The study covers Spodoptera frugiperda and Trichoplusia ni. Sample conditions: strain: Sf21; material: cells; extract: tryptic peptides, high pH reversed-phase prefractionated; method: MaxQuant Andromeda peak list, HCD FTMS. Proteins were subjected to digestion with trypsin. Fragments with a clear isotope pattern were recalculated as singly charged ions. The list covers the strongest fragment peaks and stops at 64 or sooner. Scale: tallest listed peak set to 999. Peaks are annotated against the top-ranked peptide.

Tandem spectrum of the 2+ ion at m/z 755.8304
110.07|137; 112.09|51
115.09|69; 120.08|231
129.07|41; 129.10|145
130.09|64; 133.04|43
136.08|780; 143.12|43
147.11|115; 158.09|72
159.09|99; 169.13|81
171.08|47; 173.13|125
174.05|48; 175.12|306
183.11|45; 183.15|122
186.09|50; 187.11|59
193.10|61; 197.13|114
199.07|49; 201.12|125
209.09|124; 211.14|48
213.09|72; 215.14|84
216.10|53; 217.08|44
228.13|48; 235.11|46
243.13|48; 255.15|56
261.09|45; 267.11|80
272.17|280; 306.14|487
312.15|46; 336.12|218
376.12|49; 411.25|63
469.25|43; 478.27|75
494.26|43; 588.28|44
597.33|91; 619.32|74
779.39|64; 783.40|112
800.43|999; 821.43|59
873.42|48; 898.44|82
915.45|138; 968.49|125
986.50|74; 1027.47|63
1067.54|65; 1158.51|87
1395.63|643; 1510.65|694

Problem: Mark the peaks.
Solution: 800.43 is y5, 136.08 is Y immonium, 1510.65 is precursor, 1395.63 is y10, 175.12 is y1, 272.17 is y2, 336.12 is b3, 915.45 is y6, 783.40 is y5-NH3, 159.09 is W immonium, 597.33 is y4-NH3, 1158.51 is y8-NH3, 158.09 is y1-NH3, 411.25 is y3-NH3, 1027.47 is y7-NH3, 255.15 is y2-NH3, 112.09 is R-NH3 immonium, 376.12 is MED internal, 261.09 is ME internal, 588.28 is y8^2

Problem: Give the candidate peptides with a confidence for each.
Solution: DGYMEDWWRPR [0.99]

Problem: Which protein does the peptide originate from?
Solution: Cytoplasmic dynein 1 intermediate chain isoform X1 (LOC113501446, A0A7E5WDY2, Trichoplusia ni), residues 147 to 157 (other genes whose proteins hold it: 1).